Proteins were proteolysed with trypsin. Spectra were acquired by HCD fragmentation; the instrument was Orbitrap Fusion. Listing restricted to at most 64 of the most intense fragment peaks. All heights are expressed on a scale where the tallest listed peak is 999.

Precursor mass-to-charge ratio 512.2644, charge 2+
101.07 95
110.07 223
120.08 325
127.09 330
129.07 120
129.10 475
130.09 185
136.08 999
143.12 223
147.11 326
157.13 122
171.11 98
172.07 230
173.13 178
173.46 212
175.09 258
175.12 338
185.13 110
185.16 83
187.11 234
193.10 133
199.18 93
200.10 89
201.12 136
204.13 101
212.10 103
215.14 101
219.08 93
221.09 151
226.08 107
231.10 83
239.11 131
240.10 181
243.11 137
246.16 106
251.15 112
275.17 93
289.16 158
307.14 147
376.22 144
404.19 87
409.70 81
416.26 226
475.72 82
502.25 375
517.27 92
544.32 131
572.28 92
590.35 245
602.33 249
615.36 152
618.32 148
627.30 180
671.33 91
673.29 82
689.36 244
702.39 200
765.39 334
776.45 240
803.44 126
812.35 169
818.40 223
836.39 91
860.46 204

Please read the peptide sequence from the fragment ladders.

Precursor m/z 512.2644 at 2+ works out to 1022.514 Da neutral mass.

The y series goes from the C-terminus, and its starting value is water plus a proton (19.018):
y1 175.12: +156.10 = R
y2 246.16: +71.04 = A
y? 544.32: +298.16 = an unresolved gap
y? 615.36: +71.04 = A
y? 702.39: +87.03 = S
y? 803.44: +101.05 = T
y? 860.46: +57.02 = G
Going from the last y ion to the whole peptide (MH+): 163.06 = Y

The steps fix YGTSA{298.16}AR, where a mass stands for residues that they leave open.

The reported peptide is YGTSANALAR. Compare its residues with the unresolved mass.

- NAL: calculated 298.164, observed 298.16
Whole peptide: calculated 1022.515 Da, measured 1022.514.

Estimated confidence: 0.99
Annotation: [(175.12, "y1"), (246.16, "y2"), (544.32, "y5"), (615.36, "y6"), (702.39, "y7"), (803.44, "y8"), (860.46, "y9"), (221.09, "b2"), (193.10, "a2"), (136.08, "immonium Y")]